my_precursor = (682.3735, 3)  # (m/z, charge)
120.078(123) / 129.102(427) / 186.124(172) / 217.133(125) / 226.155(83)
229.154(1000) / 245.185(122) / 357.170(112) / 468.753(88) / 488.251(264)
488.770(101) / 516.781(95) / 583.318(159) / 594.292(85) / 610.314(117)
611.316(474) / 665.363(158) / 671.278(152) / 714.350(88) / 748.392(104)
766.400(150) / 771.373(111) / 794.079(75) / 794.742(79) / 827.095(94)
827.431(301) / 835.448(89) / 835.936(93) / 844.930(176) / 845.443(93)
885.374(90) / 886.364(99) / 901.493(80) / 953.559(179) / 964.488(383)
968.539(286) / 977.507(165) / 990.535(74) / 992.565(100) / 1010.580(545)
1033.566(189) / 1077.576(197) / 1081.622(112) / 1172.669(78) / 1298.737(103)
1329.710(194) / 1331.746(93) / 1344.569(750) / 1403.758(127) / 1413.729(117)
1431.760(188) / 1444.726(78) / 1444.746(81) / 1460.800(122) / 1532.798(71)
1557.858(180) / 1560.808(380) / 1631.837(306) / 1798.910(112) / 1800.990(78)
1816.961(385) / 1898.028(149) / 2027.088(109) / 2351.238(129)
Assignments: y2 = 229.154, y10 = 968.539, y11 = 1081.622, y13 = 1331.746, y14 = 1460.800, y15 = 1557.858, y17 = 1800.990, y18 = 1898.028, b4 = 488.251, b6 = 714.350, b7 = 827.431, b8 = 964.488, b9 = 1077.576, b11^2 = 611.316, b13 = 1431.760, b14 = 1560.808, b15 = 1631.837, b16^2 = 844.930, b17 = 1816.961, b13-H2O = 1413.729, b16-H2O^2 = 835.936, a2 = 217.133, a13 = 1403.758, a14 = 1532.798, internal GK = 186.124, internal PK = 226.155, imm F = 120.078
Rank 1: FPKDPEIHLSGPLEAGKPI - confident
Molecular formula: C95H149N23O27
Calculated mass: 2044.0993 Da
Mass error: -0.3 ppm
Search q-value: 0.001
Source protein: Vascular cell adhesion protein 1 (VCAM1, P19320)
Location: 115-133
Neutral mass: 2044.099 Da

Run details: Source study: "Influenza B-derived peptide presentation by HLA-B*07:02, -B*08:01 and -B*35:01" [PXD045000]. The sample was obtained from Homo sapiens. Recorded for this sample: strain: C1R.B*07:02; material: B-lymphoblastoid cells; genotype: transfected with HLA-B*07:02; treatment: uninfected; extract: HLA class I peptides immunopurified with W6/32 antibody; fraction: pool 3. Undigested sample; no protease applied. For these measurements the instrument was Q Exactive.